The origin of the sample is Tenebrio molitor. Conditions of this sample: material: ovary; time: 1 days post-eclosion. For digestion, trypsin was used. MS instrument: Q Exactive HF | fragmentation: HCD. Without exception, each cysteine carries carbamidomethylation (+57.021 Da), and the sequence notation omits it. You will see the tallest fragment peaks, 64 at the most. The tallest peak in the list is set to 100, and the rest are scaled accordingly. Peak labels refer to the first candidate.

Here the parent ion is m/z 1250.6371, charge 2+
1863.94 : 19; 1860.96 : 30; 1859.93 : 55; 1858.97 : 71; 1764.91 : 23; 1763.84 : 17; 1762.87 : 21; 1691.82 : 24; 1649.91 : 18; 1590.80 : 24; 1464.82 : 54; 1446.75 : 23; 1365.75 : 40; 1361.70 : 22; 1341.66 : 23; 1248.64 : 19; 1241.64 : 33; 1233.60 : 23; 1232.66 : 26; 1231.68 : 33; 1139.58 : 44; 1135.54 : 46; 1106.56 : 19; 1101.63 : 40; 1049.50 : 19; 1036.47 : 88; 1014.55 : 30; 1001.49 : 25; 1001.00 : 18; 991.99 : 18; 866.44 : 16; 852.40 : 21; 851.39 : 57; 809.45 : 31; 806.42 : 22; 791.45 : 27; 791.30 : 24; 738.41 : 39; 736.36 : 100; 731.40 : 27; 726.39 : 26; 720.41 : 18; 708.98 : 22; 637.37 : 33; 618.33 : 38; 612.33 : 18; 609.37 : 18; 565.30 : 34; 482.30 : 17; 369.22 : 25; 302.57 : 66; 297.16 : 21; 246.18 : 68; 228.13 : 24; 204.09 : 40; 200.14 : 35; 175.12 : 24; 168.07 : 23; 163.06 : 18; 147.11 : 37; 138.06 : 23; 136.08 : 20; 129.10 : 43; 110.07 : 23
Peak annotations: 147.11 is y1, 246.18 is y2, 565.30 is y5, 736.36 is y7, 851.39 is y8, 1036.47 is y10, 1135.54 is y11, 1248.64 is y12, 1361.70 is y13, 1590.80 is y16, 1691.82 is y17, 1762.87 is y18, 1863.94 is y19, 1001.00 is y20++, 637.37 is b6, 738.41 is b7, 809.45 is b8, 1139.58 is b12, 1365.75 is b14, 1464.82 is b15, 1649.91 is b17, 1764.91 is b18, 129.10 is y1-H2O, 991.99 is y20-H2O++, 369.22 is b4-H2O, 482.30 is b5-H2O, 720.41 is b7-H2O, 791.45 is b8-H2O, 609.37 is a6, 1241.64 is parent-H2O++, 110.07 is imm. H
Call: VVSTLHTATGGDLLVGQN(deam)GNGFDVK, firm, 98%
Formula: C108H174N30O38
Intensity explained: 53%
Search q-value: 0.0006
Protein match: Apolipophorin (GEV33_014302, A0A8J6LD42)
Species: Tenebrio molitor
Neutral mass: 2499.260 Da
Order not shown by the fragments: V1-L5, G10-D12, G16-Q17, G19-N20, G21-D23